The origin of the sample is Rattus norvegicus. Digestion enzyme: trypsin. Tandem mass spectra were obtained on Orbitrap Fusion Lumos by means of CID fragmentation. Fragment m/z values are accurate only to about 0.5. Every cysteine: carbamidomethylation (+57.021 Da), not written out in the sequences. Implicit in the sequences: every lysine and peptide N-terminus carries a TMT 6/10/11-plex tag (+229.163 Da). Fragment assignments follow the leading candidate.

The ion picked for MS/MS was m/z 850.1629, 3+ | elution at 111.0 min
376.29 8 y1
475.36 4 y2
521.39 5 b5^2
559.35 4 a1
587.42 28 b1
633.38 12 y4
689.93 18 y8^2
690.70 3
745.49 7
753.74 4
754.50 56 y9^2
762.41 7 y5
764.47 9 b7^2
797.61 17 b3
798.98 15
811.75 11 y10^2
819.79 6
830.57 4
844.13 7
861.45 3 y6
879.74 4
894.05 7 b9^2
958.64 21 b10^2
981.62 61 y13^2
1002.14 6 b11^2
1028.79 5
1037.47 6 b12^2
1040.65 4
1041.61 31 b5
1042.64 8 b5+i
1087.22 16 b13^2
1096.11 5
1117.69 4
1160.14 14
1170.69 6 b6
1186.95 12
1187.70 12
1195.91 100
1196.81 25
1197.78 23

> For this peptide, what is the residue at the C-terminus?
That is lysine (K).

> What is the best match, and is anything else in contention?
KPLEDEKCVESAVK
Est. probability: 99%

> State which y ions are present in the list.
y1, y2, y4, y5, y6, y8, y9, y10 and y13.

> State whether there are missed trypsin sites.
The peptide has 1, after K7.